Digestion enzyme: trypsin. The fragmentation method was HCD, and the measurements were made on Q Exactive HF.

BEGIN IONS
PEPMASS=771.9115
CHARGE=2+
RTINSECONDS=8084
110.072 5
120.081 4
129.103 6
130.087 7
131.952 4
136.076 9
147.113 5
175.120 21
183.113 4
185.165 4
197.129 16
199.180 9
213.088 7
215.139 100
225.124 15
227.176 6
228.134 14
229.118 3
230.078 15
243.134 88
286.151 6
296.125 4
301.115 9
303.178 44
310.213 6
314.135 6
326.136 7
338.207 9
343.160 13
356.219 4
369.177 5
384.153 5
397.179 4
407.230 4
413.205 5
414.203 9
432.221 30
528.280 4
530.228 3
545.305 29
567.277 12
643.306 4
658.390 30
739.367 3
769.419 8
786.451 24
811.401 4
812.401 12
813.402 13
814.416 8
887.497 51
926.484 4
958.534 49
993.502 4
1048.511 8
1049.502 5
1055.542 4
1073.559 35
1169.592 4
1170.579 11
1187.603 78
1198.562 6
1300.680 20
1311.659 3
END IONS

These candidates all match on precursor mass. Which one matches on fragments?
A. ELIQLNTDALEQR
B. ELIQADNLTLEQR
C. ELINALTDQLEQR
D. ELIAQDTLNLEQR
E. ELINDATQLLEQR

(E)

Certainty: very strong
Identified fragments:
175.120 → y1
199.180 → internal LI-CO
215.139 → a2
225.124 → b2-H2O
227.176 → internal LI
228.134 → internal IN
230.078 → internal ND
243.134 → b2
286.151 → y2-NH3
301.115 → internal NDA
303.178 → y2
338.207 → b3-H2O
343.160 → internal IND
356.219 → b3
432.221 → y3
528.280 → y4-NH3
545.305 → y4
567.277 → b5-H2O
658.390 → y5
739.367 → b7-H2O
769.419 → y6-NH3
786.451 → y6
887.497 → y7
958.534 → y8
1055.542 → y9-H2O
1073.559 → y9
1169.592 → y10-H2O
1170.579 → y10-NH3
1187.603 → y10
1300.680 → y11